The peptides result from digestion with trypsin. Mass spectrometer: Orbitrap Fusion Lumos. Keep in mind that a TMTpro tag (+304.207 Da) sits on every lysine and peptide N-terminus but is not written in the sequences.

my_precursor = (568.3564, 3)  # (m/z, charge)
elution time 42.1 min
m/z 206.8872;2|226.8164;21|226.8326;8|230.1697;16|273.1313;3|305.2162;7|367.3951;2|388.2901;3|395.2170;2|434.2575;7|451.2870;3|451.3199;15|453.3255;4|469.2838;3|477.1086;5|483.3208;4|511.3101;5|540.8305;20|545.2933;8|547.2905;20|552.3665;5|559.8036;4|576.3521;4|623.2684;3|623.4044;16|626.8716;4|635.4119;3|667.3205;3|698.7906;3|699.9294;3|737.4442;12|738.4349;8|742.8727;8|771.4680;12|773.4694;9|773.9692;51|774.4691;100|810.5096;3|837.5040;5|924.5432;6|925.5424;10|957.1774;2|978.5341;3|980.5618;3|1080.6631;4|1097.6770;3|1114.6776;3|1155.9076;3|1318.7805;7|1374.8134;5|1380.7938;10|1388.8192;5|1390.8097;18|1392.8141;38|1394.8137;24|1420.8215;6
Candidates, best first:
- EKVDATK: 99%
Formula: C57[13C]21H134N12[15N]6O22
Monoisotopic mass: 1702.0447 Da
Error: +1.6 ppm
Matched intensity: 18%
Backbone bonds with an ion: 6 of 6
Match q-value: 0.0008
Order not shown by the fragments: none
Ions assigned: 305.2162 whole tag, 434.2575 b1, 451.3199 y1, 483.3208 b3^2, 540.8305 b4^2, 552.3665 y2, 576.3521 b5^2, 623.4044 y3, 626.8716 b6^2, 635.4119 y6^2, 738.4349 y4, 837.5040 y5, 1080.6631 b4